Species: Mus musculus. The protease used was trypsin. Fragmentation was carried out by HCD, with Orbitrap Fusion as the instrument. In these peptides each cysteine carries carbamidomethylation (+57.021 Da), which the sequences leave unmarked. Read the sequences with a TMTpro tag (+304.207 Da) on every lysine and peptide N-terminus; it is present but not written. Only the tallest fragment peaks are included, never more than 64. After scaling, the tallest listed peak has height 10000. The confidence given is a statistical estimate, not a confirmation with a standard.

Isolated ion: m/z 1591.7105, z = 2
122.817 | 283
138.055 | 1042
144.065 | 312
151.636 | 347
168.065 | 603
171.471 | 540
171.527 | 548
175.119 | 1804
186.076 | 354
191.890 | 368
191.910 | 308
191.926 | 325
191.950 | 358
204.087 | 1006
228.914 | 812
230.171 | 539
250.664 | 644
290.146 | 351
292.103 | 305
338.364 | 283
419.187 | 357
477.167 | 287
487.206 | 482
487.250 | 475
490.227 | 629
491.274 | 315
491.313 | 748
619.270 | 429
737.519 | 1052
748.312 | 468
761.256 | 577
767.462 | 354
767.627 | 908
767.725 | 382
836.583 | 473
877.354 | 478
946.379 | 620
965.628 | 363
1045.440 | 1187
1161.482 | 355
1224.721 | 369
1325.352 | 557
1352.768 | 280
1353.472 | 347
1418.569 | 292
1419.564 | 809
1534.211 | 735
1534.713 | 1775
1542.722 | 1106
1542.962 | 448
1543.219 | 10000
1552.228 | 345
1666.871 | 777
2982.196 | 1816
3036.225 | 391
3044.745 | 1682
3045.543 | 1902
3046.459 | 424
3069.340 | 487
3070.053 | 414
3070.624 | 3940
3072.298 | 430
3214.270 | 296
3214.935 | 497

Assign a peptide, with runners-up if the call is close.
KVEEEQEADEEDVS[Phospho]EEEAEDR - secure

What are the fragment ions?
* 175.119 = y1
* 290.146 = y2
* 419.187 = y3
* 490.227 = y4
* 619.270 = y5
* 748.312 = y6
* 877.354 = y7
* 737.519 = b1
* 836.583 = b2
* 965.628 = b3
* 1666.871 = b9
* 946.379 = y8-H3PO4
* 1045.440 = y9-H3PO4
* 1418.569 = y12-H3PO4
* 1542.722 = precursor-H3PO4²⁺

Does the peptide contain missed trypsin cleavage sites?
The missed-cleavage count is 1, with no cut after K1.

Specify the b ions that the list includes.
b1, b2, b3 and b9.

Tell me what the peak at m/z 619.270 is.
m/z 619.270 is identified as y5, representing the last 5 residues (EAEDR), charge 1+.